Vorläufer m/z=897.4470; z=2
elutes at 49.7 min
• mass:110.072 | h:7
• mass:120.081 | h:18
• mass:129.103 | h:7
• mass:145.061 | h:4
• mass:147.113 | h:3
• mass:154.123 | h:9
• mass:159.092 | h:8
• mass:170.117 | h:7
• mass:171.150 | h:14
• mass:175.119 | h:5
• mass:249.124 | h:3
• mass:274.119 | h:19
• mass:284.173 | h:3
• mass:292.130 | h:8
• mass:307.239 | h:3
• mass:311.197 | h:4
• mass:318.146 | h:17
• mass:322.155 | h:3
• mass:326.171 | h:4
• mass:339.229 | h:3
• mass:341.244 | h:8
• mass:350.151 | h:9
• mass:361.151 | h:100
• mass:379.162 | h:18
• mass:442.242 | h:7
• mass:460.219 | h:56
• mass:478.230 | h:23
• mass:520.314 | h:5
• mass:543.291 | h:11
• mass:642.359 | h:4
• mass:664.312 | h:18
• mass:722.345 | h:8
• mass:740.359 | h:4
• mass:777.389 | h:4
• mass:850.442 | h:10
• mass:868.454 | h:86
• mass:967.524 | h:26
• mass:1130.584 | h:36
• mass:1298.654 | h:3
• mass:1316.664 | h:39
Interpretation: (carb)-TFSVWYVPEVTGTHK
Estimated probability: 90%
Modifications: carbamylation on the N-terminus | Formula: C84H120N20O24 | Mass error: +0.6 ppm | Bond coverage: 12 of 14 | Organism: Mus musculus | Order not shown by the fragments: P8-E9, G12-T13
Peak assignments: 147.11 y1 +K, 284.17 y2 +H, 442.24 y4 +GT, 543.29 y5 +T, 642.36 y6 +V, 868.45 y8 +PE, 967.52 y9 +V, 1130.58 y10 +Y, 1316.66 y11 +W, 145.06 b1 +(carb)-T, 292.13 b2 +F, 379.16 b3 +S, 478.23 b4 +V, 664.31 b5 +W, 129.10 y1-H2O, 850.44 y8-H2O, 1298.65 y11-H2O, 274.12 b2-H2O, 361.15 b3-H2O, 460.22 b4-H2O, 322.16 internal-WY-CO, 326.17 internal-VPE, 350.15 internal-WY, 110.07 H immonium, 120.08 F immonium, 159.09 W immonium

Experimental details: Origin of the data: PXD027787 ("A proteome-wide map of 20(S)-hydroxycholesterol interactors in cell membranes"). This one is from Mus musculus. Protease used: trypsin. Which fragmentation method? HCD.